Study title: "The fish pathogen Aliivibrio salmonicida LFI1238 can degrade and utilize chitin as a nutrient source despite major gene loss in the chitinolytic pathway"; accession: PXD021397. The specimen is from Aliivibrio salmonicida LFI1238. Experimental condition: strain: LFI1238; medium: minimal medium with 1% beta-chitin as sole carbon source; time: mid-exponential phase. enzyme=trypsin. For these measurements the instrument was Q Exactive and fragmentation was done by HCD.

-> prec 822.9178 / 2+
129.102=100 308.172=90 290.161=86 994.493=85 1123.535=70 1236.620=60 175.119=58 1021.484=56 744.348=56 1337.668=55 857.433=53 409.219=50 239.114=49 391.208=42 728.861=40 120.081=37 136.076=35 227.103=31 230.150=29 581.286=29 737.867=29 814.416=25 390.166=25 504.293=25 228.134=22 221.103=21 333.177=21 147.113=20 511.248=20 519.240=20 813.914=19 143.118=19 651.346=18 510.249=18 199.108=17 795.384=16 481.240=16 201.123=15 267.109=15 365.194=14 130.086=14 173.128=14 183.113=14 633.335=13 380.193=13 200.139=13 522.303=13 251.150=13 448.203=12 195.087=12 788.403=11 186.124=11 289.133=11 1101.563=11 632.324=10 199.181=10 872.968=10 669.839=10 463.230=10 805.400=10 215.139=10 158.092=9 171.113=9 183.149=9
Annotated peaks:
ion	m/z
y1 +R	175.119
y4 +GFM	510.249
y5 +A	581.286
y6 +Y	744.348
y7 +L	857.433
y8 +H	994.493
y9 +E	1123.535
y10 +L	1236.620
y11 +T	1337.668
y12++ +H	737.867
b2 +GI	171.113
b3 +H	308.172
b4 +T	409.219
b5 +L	522.303
b6 +E	651.346
b7 +H	788.403
y1-NH3	158.092
y2-NH3	289.133
y12-H2O++	728.861
b3-H2O	290.161
b4-H2O	391.208
b5-H2O	504.293
b6-H2O	633.335
a2	143.118
precursor-H2O++	813.914
internal TL	215.139
internal HT-H2O	221.103
internal HT	239.114
internal IH	251.150
internal EH	267.109
internal LEH	380.193
internal HTLE	481.240
immonium F	120.081
immonium Y	136.076
precursor-H2O++ iso1	814.416
Possible sequences:
  GIHTLEHLYAGFMR | 99%
Mods: none | Molecular formula: C75H113N21O19S | Share of listed intensity explained: 68% | Backbone bonds with an ion: 10 of 13 | Taxon: Aliivibrio salmonicida